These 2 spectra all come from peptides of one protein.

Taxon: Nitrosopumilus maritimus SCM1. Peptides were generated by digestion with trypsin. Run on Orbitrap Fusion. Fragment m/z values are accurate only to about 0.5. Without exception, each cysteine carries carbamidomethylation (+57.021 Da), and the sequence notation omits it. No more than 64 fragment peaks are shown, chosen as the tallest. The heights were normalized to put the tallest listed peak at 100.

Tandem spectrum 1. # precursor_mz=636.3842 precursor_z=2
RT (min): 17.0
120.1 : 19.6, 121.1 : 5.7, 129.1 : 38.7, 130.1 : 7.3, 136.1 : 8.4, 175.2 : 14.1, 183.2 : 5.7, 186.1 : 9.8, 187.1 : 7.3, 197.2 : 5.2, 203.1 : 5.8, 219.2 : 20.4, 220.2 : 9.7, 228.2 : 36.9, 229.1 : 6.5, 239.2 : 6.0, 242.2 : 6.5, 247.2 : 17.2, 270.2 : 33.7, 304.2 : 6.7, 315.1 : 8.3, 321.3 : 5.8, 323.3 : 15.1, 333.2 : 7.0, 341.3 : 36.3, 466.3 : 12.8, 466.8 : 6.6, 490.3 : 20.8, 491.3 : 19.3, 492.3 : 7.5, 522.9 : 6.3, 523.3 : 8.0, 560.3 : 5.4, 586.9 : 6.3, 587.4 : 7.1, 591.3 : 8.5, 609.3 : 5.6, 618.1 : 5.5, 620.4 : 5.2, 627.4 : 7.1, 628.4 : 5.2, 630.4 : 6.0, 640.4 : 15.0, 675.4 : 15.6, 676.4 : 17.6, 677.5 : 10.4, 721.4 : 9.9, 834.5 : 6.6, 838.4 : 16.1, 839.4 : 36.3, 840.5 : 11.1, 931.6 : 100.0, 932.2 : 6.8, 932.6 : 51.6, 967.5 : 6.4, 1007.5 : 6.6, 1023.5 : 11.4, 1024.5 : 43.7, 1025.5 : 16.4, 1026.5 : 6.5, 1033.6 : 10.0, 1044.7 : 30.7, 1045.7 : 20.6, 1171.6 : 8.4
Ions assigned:
129.1 → y1-H2O
228.2 → b2
323.3 → b3-H2O
341.3 → b3
466.3 → y9²⁺
491.3 → y5
492.3 → y5 isotope
522.9 → y10²⁺
586.9 → y11²⁺
620.4 → y6
627.4 → precursor-H2O²⁺
721.4 → y7
834.5 → y8
931.6 → y9
1044.7 → y10
1045.7 → y10 isotope
Assignment: VKLPITESVASK
Est. probability: 0.99

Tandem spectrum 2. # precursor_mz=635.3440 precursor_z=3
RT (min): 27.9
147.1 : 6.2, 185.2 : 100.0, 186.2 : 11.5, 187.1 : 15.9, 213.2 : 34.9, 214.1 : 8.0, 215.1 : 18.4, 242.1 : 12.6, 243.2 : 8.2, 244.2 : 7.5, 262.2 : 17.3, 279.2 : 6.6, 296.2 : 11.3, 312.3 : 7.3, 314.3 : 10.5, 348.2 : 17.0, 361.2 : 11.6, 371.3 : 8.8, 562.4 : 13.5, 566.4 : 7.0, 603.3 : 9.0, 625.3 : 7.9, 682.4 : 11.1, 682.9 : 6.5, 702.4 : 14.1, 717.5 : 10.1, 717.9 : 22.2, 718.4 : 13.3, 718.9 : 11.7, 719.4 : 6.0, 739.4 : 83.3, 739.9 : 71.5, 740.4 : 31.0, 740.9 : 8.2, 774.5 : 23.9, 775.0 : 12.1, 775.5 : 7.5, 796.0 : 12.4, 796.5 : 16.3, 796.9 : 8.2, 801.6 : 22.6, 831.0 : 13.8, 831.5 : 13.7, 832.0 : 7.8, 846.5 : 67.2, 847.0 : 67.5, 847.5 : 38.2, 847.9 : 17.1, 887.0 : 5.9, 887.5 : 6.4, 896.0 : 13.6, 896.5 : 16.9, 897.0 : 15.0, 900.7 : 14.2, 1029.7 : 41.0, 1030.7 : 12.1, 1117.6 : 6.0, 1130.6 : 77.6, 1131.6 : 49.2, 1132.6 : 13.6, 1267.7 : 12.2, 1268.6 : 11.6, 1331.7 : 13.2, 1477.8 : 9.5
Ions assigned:
147.1 → y1
185.2 → a2
213.2 → b2
262.2 → y2
296.2 → b3-H2O
314.3 → b3
361.2 → y3
625.3 → y11-H2O²⁺
739.4 → y13²⁺
774.5 → b7
796.0 → y14²⁺
846.5 → y15²⁺
887.0 → y16-H2O²⁺
896.0 → y16²⁺
1130.6 → y10
1131.6 → y10 isotope
1267.7 → y11
1268.6 → y11 isotope
1477.8 → y13
Assignment: IVTLPIHPNLSENDVDK
Est. probability: 0.99

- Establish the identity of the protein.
  Glutamine--scyllo-inositol transaminase (Nmar_0132, A9A1R1).

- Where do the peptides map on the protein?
  VKLPITESVASK (324-335), IVTLPIHPNLSENDVDK (336-352).

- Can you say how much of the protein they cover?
  8%, that is 29 of 362 residues.